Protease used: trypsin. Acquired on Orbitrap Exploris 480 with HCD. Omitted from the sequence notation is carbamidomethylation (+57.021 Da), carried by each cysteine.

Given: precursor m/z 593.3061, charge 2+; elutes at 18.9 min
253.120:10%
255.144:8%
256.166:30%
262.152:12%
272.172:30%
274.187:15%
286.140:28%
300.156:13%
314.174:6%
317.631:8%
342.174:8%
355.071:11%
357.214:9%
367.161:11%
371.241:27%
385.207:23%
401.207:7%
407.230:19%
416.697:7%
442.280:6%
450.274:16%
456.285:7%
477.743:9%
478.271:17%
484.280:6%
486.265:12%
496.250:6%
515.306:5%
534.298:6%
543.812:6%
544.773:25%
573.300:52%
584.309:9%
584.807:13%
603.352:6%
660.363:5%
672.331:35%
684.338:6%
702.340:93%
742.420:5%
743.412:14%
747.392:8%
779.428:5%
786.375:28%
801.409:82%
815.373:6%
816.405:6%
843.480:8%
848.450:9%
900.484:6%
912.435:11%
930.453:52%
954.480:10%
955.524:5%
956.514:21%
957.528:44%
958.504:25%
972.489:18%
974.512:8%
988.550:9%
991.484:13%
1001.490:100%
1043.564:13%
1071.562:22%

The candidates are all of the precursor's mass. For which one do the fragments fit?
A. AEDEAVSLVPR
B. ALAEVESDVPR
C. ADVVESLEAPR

Answer: B
Matched b and y ions by option: 3 for A, 13 for B and 6 for C.

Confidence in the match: 90%
Annotation: y2 (272.172), y3 (371.241), y4 (486.265), y5 (573.300), y6 (702.340), y7 (801.409), y7(2+) (401.207), y8 (930.453), y9 (1001.490), b3 (256.166), b4 (385.207), b5 (484.280), b8 (815.373), y2-NH3 (255.144), y6-H2O (684.338), y8-H2O (912.435), a4 (357.214), a5 (456.285), parent-H2O(2+) (584.309), int. AEV (300.156), int. LAE (314.174), parent-H2O(2+)+i (584.807)